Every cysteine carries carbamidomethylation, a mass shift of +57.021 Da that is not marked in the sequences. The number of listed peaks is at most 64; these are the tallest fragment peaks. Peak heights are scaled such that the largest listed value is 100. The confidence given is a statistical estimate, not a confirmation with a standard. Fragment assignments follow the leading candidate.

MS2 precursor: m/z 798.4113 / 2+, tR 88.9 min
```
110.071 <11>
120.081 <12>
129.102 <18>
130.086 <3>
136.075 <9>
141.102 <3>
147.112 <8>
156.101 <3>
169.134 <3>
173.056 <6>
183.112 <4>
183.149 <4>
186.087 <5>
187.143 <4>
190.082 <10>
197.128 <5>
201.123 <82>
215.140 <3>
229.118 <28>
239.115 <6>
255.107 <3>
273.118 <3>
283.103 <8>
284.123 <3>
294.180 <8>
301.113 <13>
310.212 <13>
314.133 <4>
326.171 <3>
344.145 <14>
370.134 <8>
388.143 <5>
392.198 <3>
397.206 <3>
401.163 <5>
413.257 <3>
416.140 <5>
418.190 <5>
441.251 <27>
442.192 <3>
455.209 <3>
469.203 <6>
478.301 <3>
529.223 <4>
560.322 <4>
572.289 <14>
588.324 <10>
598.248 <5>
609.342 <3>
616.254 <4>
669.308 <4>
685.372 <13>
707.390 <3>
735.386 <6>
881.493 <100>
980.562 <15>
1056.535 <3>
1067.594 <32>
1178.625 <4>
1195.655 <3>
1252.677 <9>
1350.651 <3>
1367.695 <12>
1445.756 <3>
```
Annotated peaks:
881.49	y_7
201.12	a_2
1067.59	y_9
229.12	b_2
441.25	y_3
129.10	y_1-H2O
980.56	y_8
344.15	b_3
572.29	y_4
685.37	y_5
301.11	int. DGQ
310.21	int. PVL
1367.70	y_12
120.08	immonium F
588.32	int. PVLMF
1252.68	y_11
147.11	y_1
294.18	y_2
173.06	int. DG
735.39	int. PVLMFF
598.25	b_6-H2O
401.16	b_4
197.13	int. VP
186.09	int. GQ
388.14	int. DGQS
616.25	b_6
1178.63	y_10-NH3
529.22	b_5
273.12	int. GQS
130.09	y_1-NH3
392.20	int. LMF
1195.66	y_10
169.13	int. VP-CO
255.11	int. GQS-H2O
Matches: {"DIDGQSVPVLMFFK": 0.99}
Modified residues: none
Formula: C74H114N16O21S
Calculated mass: 1594.8065 Da
Error: +1.0 ppm
Intensity explained: 79%
Backbone bonds with an ion: 11 of 13
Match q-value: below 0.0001
Protein: Translationally-controlled tumor protein homolog (100118434, A0A7M7H9E7)
Residues: 151-164
Observed mass: 1594.808 Da

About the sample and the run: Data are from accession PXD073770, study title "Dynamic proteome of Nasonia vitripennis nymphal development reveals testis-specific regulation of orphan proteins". The origin of the sample is Nasonia vitripennis. Protease for the digest: trypsin. The mass spectrometer was Q Exactive HF.